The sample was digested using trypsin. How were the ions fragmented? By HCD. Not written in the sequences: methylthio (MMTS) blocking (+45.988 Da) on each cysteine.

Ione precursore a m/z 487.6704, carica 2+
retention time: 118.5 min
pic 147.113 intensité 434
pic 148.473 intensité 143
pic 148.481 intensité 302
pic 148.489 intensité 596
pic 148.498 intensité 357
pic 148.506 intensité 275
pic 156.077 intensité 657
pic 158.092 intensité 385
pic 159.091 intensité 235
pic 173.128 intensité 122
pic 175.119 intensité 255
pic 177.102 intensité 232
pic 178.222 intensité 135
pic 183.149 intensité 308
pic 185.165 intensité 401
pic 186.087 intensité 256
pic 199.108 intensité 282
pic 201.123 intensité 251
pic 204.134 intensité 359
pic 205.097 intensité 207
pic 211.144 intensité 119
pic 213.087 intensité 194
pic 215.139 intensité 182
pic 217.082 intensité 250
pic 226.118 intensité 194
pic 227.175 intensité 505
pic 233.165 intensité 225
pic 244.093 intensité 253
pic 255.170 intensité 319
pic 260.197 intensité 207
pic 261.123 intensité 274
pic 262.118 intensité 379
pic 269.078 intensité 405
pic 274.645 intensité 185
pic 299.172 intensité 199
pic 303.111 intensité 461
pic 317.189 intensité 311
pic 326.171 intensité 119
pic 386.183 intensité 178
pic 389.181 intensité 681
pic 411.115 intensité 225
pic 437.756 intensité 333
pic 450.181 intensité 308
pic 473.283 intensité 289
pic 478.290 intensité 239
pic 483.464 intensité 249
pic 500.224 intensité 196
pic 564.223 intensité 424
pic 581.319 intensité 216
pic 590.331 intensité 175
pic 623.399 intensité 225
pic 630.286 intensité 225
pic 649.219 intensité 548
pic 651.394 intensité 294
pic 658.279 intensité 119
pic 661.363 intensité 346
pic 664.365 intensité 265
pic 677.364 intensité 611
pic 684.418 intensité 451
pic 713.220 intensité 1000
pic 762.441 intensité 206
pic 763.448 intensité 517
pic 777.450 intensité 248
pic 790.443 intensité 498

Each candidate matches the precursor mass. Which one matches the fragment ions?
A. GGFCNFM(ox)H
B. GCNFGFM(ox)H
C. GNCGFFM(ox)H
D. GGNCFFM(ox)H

GGFCNFM(ox)H (A).

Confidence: 99%
Ion assignments:
y1: 156.077
b3: 262.118
y2: 303.111
y3-CH4SO: 386.183
b4: 411.115
y3: 450.181
y4-CH4SO: 500.224
y4: 564.223
y5-CH4SO: 649.219
y5: 713.220